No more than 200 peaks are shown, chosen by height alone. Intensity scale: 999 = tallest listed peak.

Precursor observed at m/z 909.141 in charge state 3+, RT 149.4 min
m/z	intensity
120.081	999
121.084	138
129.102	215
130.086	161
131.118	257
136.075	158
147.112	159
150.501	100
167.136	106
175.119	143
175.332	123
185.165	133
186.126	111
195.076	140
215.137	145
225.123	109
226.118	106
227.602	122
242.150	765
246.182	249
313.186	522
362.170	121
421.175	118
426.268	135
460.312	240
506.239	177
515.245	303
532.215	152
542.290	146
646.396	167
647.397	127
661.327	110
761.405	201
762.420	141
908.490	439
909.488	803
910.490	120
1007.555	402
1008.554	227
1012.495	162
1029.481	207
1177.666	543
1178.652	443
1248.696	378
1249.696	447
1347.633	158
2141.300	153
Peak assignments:
147.112	y1 +K
246.182	y2 +V
460.312	y4 +TI
646.396	y5 +W
1007.555	y8 +VFD
1177.666	y10 +GL
1248.696	y11 +A
242.150	b2 +IQ
313.186	b3 +A
426.268	b4 +L
1029.481	b10
129.102	y1-H2O
130.086	y1-NH3
225.123	b2-NH3
215.137	internal TL
362.170	internal VFD
120.081	Imm-F
121.084	Imm-F M+1
647.397	y5 M+1
1008.554	y8 M+1
1249.696	y11 M+1
Possible identities:
1. IQALDSEGNTFSTLAGLVFDWTIVK | 0.99
Mods: none | Elemental formula: C125H193N29O39 | Theoretical neutral mass: 2724.4010 Da | Bond coverage: 11 of 24 | Source protein: Nuclear pore membrane glycoprotein 210 (Nup210, Q9QY81) | Protein positions: 139-163 | Order not fixed by the main ion series: I1-Q2, D5-T10, F11-L14, G16-L17, V18-D20, T22-I23

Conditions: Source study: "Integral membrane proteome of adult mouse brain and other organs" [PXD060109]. The sample analysed here came from Mus musculus. Sample conditions: genotype: wild type; material: spleen; extract: integral membrane fraction (carbonate-extracted); time: adult. The digestion used trypsin.